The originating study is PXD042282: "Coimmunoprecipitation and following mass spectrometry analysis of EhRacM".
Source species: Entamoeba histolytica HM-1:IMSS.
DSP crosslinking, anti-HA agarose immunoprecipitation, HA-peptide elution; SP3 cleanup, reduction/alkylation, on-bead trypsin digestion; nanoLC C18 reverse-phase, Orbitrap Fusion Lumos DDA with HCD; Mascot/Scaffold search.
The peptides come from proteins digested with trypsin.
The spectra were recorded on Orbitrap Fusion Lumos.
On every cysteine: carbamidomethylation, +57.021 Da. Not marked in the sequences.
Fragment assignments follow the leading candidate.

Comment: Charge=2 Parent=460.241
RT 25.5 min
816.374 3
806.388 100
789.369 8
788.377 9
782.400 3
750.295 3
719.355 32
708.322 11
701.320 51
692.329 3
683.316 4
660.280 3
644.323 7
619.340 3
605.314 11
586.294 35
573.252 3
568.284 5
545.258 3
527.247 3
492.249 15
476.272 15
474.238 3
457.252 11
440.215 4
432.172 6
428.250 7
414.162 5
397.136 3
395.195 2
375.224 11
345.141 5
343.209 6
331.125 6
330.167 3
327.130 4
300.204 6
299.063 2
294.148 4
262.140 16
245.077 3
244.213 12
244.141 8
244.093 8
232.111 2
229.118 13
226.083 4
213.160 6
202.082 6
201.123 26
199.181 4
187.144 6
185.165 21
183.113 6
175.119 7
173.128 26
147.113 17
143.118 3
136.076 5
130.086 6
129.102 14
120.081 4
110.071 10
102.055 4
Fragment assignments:
102.055	imm E
129.102	y1-H2O
130.086	y1-NH3
147.113	y1
173.128	a2
183.113	b2-H2O
201.123	b2
202.082	internal-SN
226.083	internal-NE-H2O
229.118	internal-LD
244.093	internal-NE
262.140	y2
327.130	internal-NET-H2O
330.167	internal-TLD
331.125	internal-SNE
345.141	internal-NET
375.224	y3
432.172	internal-SNET
476.272	y4
527.247	b5-H2O
545.258	b5
605.314	y5
719.355	y6
788.377	y7-H2O
789.369	y7-NH3
806.388	y7
ID: ISNETLDK
Confidence: near certain, 99%
Mods: none
Calculated mass: 918.4658 Da
Backbone bonds with an ion: 7 of 7
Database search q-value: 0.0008
Protein: Vacuolar proton pump subunit B (EHI_189850, A0A8U0WP39)
Neutral mass: 918.467 Da
Order taken from the database: none